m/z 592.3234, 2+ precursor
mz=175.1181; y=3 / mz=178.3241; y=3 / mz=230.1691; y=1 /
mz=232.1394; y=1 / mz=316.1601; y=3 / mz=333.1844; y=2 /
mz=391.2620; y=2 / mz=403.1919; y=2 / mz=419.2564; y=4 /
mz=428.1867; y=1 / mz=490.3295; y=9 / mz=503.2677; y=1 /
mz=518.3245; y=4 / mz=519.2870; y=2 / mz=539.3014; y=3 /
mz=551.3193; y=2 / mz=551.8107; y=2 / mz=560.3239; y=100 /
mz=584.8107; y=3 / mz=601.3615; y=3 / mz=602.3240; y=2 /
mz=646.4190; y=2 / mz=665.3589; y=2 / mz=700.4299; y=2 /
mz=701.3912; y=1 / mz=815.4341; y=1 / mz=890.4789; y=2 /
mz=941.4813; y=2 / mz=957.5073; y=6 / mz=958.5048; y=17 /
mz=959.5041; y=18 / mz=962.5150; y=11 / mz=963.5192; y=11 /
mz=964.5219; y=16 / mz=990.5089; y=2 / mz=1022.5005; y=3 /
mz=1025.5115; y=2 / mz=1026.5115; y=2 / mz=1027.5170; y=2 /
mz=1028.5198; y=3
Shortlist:
* (+304.21)-NVM(+15.99)VSTGR - 90%
Theoretical neutral mass: 1182.6351 Da
Explained intensity: 55%
Bond coverage: 6 of 7
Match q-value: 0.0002
Observed mass: 1182.632 Da
Residues the ladder does not order: V4-S5
Peak labels:
mz=175.1181; y=3; annotation=y1 / mz=178.3241; y=3; annotation=? / mz=230.1691; y=1; annotation=? /
mz=232.1394; y=1; annotation=y2 / mz=316.1601; y=3; annotation=y3-NH3 / mz=333.1844; y=2; annotation=y3 /
mz=391.2620; y=2; annotation=a1 / mz=403.1919; y=2; annotation=y4-NH3 / mz=419.2564; y=4; annotation=b1 /
mz=428.1867; y=1; annotation=? / mz=490.3295; y=9; annotation=a2 / mz=503.2677; y=1; annotation=? /
mz=518.3245; y=4; annotation=b2 / mz=519.2870; y=2; annotation=y5 / mz=539.3014; y=3; annotation=? /
mz=551.3193; y=2; annotation=? / mz=551.8107; y=2; annotation=? / mz=560.3239; y=100; annotation=precursor-CH4SO++ /
mz=584.8107; y=3; annotation=? / mz=601.3615; y=3; annotation=b3-CH4SO / mz=602.3240; y=2; annotation=y6-CH4SO /
mz=646.4190; y=2; annotation=? / mz=665.3589; y=2; annotation=b3 / mz=700.4299; y=2; annotation=b4-CH4SO /
mz=701.3912; y=1; annotation=y7-CH4SO / mz=815.4341; y=1; annotation=? / mz=890.4789; y=2; annotation=? /
mz=941.4813; y=2; annotation=? / mz=957.5073; y=6; annotation=? / mz=958.5048; y=17; annotation=? /
mz=959.5041; y=18; annotation=? / mz=962.5150; y=11; annotation=? / mz=963.5192; y=11; annotation=? /
mz=964.5219; y=16; annotation=? / mz=990.5089; y=2; annotation=? / mz=1022.5005; y=3; annotation=? /
mz=1025.5115; y=2; annotation=? / mz=1026.5115; y=2; annotation=? / mz=1027.5170; y=2; annotation=? /
mz=1028.5198; y=3; annotation=?

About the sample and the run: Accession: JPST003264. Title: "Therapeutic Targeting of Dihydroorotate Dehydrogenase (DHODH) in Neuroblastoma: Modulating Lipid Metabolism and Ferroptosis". Biological source: Homo sapiens. The study tests whether the multi-kinase inhibitor Regorafenib acts through DHODH inhibition in neuroblastoma. Proteomes of SK-N-BE(2)C cells treated with Regorafenib or DMSO were compared with DHODH shRNA knockdown and LacZ control cells, three biological replicates each. All samples were multiplexed in one TMTpro 18-plex set and fractionated. Cells lysed in SDC/SLS phase-transfer buffer, reduced, alkylated, Lys-C/trypsin digested, TMTpro 18-plex labelled, pooled, high-pH reversed-phase fractionated into 8 fractions; nano-LC C18 50 min gradient, Orbitrap Fusion Lumos DDA HCD MS2. Proteins were digested with trypsin. These are HCD spectra acquired on Orbitrap Fusion Lumos.